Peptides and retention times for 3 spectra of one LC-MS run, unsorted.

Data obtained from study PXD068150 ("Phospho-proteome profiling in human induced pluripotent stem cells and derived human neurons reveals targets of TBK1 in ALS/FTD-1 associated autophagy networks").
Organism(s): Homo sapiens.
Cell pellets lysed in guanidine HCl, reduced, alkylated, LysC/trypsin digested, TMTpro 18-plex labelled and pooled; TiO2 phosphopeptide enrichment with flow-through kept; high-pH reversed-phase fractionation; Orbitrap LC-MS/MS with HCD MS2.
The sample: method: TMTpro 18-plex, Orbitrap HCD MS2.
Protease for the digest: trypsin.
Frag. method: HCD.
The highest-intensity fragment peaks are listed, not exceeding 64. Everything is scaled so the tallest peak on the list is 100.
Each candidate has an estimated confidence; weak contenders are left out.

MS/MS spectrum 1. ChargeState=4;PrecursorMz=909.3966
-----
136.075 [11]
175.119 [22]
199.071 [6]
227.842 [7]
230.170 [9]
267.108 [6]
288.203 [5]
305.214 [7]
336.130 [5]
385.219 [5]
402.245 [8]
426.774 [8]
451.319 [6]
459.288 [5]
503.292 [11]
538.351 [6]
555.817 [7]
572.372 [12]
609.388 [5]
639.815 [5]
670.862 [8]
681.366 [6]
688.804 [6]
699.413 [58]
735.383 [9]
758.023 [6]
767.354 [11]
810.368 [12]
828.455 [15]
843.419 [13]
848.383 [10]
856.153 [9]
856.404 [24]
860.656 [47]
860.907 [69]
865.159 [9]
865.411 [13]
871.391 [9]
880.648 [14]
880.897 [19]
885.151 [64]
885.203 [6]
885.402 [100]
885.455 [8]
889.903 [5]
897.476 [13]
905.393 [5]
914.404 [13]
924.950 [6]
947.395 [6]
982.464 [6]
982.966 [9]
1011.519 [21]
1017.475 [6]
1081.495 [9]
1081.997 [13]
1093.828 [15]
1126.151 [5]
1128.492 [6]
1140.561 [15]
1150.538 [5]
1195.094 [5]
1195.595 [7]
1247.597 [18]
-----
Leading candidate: [+304.2071]-K[+304.2071]DEETEESEYDS[+79.9663]EHENS[+79.9663]EPVTNIR 98%
Annotation:
| m/z | ion |
|---|---|
| 136.075 | imm Y |
| 175.119 | y1 |
| 288.203 | y2 |
| 305.214 | intact tag |
| 385.219 | y3-NH3 |
| 402.245 | y3 |
| 426.774 | b2++ |
| 503.292 | y4 |
| 555.817 | b4++ |
| 670.862 | b6++ |
| 699.413 | y6 |
| 735.383 | b7++ |
| 828.455 | y7 |
| 843.419 | b9++ |
| 897.476 | y8-H3PO4 |
| 924.950 | b10++ |
| 982.464 | b11++ |
| 982.966 | b11++ M+1 |
| 1011.519 | y9-H3PO4 |
| 1081.495 | b13-H3PO4++ |
| 1081.997 | b13-H3PO4++ M+1 |
| 1140.561 | y10-H3PO4 |
RT (min): 124.7

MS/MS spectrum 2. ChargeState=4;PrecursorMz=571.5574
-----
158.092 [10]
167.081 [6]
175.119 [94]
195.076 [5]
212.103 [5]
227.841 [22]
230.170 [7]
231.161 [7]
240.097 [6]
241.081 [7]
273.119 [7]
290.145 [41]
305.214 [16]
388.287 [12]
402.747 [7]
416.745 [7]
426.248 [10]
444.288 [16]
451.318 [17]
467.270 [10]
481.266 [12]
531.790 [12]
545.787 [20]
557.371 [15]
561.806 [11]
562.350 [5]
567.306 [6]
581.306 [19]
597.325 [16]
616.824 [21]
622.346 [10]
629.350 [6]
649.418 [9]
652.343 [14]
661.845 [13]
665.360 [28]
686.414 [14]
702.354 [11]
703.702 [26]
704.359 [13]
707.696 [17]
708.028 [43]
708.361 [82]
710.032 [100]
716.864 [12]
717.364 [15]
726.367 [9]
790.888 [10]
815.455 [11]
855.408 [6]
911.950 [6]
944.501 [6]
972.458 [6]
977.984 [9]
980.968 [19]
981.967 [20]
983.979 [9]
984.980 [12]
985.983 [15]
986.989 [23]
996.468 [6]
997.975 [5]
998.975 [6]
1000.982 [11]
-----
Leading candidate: [+304.2071]-RLEEEEAAAEK[+304.2071]EDR 99%
Annotation:
| m/z | ion |
|---|---|
| 158.092 | y1-NH3 |
| 175.119 | y1 |
| 231.161 | b1++ |
| 273.119 | y2-NH3 |
| 290.145 | y2 |
| 305.214 | intact tag |
| 416.745 | b4++ |
| 426.248 | y4++ |
| 481.266 | b5++ |
| 545.787 | b6++ |
| 557.371 | b2-NH3 |
| 561.806 | y7++ |
| 562.350 | EK[+304.2071] internal |
| 581.306 | b7++ |
| 597.325 | y8++ |
| 616.824 | b8++ |
| 622.346 | b11+++ |
| 652.343 | b9++ |
| 661.845 | y9++ |
| 665.360 | b12+++ |
| 686.414 | b3-NH3 |
| 703.702 | b13+++ |
| 716.864 | b10++ |
| 717.364 | y10-H2O++ |
| 726.367 | y10++ |
| 790.888 | y11++ |
| 815.455 | b4-NH3 |
| 855.408 | y12++ |
| 911.950 | y13++ |
| 944.501 | b5-NH3 |
RT (min): 99.1

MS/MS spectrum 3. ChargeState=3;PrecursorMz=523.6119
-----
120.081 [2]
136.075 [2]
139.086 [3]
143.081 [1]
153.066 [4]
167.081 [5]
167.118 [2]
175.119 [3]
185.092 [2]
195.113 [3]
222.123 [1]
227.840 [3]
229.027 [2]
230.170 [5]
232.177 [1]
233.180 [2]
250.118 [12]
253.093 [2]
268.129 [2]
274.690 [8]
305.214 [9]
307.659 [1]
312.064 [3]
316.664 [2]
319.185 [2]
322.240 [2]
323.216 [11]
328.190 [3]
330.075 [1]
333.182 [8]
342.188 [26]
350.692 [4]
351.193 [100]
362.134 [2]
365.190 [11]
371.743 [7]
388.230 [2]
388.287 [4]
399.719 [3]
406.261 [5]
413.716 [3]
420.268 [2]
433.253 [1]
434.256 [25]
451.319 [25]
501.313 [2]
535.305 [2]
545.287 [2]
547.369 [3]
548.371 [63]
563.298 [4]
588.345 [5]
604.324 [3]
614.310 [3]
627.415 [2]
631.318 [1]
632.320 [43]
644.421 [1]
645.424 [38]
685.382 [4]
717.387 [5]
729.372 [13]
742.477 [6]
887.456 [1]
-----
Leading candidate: [+304.2071]-EES[+79.9663]PPPPK[+304.2071] 99%
Annotation:
| m/z | ion |
|---|---|
| 167.118 | PP-CO internal |
| 195.113 | PP internal |
| 274.690 | y2++ |
| 305.214 | intact tag |
| 323.216 | y3++ |
| 371.743 | y4++ |
| 406.261 | a1 |
| 420.268 | y5++ |
| 434.256 | b1 |
| 451.319 | y1 |
| 535.305 | a2 |
| 545.287 | b2-H2O |
| 548.371 | y2 |
| 563.298 | b2 |
| 627.415 | y3-H2O |
| 632.320 | b3-H3PO4 |
| 645.424 | y3 |
| 729.372 | b4-H3PO4 |
| 742.477 | y4 |
RT (min): 109.3